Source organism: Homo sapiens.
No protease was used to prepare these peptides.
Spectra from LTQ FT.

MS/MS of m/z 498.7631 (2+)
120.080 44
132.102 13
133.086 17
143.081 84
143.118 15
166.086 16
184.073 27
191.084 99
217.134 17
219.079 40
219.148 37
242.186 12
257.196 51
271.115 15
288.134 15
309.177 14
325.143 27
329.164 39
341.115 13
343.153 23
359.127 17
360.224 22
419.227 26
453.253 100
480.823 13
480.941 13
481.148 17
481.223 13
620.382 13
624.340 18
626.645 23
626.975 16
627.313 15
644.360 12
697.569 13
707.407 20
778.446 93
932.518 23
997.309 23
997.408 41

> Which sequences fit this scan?
SMASFLKNV (confidence 99%)

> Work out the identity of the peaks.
{"y3+ +KNV": 360.224, "y5+ +FL": 620.382, "y6+ +S": 707.407, "y7+ +A": 778.446, "b2+ +SM": 219.079, "a2+": 191.084, "internal ASFL": 419.227, "imm(F)": 120.080}

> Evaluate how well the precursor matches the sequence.
Since the calculated m/z is 498.7628, the error works out to +0.6 ppm.

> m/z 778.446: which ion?
The ion y7+ gives the peak at m/z 778.446; it corresponds to the last 7 residues (ASFLKNV), charge 1+.

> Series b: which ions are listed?
b2.